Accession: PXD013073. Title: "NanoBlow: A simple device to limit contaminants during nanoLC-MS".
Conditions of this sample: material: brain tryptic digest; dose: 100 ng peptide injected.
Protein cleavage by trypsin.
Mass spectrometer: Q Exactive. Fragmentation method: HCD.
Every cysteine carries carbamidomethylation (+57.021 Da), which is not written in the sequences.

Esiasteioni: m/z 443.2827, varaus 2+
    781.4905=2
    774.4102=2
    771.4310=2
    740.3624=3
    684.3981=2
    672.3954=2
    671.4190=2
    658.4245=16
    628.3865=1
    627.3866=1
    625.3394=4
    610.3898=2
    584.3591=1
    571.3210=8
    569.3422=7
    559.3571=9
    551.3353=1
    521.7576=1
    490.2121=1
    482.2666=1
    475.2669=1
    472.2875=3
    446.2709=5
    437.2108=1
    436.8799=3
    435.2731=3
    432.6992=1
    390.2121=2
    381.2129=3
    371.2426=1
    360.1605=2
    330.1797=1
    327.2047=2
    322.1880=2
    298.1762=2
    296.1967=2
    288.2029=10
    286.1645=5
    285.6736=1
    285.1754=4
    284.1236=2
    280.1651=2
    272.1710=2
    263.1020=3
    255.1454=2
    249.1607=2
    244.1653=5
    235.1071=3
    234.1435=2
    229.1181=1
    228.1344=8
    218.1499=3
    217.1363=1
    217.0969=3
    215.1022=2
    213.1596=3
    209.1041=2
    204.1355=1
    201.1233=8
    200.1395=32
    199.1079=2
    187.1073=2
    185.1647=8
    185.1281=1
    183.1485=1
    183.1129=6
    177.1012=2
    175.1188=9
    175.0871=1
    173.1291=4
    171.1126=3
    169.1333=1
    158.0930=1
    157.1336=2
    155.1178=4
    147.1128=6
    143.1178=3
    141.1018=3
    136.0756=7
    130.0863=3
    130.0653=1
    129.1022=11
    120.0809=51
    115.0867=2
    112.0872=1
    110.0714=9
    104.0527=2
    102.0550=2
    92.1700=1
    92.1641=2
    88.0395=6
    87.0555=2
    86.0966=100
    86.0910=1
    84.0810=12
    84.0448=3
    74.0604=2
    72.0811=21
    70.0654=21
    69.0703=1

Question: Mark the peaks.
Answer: 86.10 -> immonium L/I, 200.14 -> a2, 72.08 -> immonium V, 658.42 -> y6, 559.36 -> y5, 175.12 -> y1, 228.13 -> b2, 446.27 -> y4, 87.06 -> a1, 327.20 -> b3, 112.09 -> immonium R-NH3, 158.09 -> y1-NH3

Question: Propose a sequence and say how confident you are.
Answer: NIVISLAR
Confidence in the match: highly likely

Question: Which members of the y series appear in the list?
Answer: y1, y4, y5 and y6.

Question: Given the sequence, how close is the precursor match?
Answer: From the calculated m/z, 443.2795, an error of +7.3 ppm follows.

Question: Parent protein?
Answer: Huntingtin (Htt, P42859), residues 2371 to 2378.